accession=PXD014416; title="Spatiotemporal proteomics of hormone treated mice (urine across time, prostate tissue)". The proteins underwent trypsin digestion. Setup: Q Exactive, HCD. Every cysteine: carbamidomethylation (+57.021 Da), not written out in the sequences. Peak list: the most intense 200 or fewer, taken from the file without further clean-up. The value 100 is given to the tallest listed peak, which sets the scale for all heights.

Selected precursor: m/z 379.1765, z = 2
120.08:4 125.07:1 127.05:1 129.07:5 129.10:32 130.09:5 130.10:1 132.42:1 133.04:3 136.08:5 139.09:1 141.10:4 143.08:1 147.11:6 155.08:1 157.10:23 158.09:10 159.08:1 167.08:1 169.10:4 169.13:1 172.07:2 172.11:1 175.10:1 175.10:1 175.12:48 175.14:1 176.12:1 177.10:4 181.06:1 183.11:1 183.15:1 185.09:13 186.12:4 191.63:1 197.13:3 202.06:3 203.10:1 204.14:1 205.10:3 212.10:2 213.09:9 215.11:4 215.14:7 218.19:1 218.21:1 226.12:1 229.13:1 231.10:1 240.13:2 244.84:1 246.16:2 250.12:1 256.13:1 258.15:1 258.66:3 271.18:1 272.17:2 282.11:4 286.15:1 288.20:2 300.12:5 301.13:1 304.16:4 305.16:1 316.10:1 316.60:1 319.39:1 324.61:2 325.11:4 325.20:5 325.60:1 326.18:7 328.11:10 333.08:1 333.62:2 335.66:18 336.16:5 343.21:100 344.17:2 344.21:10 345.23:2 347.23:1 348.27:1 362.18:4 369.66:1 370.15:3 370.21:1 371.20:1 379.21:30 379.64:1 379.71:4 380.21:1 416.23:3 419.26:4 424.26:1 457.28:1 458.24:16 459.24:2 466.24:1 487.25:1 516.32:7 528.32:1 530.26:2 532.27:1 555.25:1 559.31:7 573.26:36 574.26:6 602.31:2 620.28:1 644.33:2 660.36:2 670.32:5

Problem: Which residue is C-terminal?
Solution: R, that is, arginine.

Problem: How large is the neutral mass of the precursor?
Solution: 756.338 Da. Working: subtract the proton mass 1.00728 from the m/z, then multiply by 2.

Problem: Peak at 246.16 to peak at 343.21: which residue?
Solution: They sit 97.05 apart, and that matches proline (P) (residue mass 97.05).

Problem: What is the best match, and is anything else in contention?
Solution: SPDDPAR
Match probability: 99%

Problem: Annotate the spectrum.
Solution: 141.10 (PA-CO internal); 157.10 (a2); 158.09 (y1-NH3); 167.08 (b2-H2O); 169.10 (PA internal); 175.12 (y1); 176.12 (y1 iso1); 185.09 (b2); 213.09 (PD internal); 229.13 (y2-NH3); 246.16 (y2); 282.11 (b3-H2O); 300.12 (b3); 325.20 (y3-H2O); 326.18 (y3-NH3); 328.11 (PDD internal); 335.66 (y6 2+); 336.16 (y6 2+ iso1); 343.21 (y3); 344.21 (y3 iso1); 458.24 (y4); 459.24 (y4 iso1); 555.25 (y5-H2O); 573.26 (y5); 670.32 (y6)